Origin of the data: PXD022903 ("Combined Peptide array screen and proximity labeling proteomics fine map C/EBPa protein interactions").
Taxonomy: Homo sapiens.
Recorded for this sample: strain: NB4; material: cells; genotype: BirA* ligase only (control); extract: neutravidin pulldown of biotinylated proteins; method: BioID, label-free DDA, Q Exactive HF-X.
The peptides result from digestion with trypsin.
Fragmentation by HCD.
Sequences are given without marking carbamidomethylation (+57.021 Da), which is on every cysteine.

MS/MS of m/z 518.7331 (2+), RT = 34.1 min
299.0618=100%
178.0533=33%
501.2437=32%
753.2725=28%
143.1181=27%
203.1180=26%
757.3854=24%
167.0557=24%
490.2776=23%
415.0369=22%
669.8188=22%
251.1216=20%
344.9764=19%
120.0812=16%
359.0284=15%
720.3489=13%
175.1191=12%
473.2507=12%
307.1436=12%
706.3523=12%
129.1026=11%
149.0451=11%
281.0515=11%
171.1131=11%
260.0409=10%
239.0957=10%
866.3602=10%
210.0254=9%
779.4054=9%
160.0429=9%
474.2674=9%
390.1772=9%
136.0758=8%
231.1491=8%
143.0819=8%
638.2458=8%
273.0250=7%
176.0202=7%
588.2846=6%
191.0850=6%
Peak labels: 129.10 is y1-H2O, 143.12 is a2, 171.11 is b2, 307.14 is y2, 638.25 is y5, 753.27 is y6, 866.36 is y7
Rank 1: GLLDSEDCK
Confidence: 90%
Modified residues: only the fixed ones | Theoretical neutral mass: 1035.4543 Da | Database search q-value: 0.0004 | Precursor neutral mass: 1035.452 Da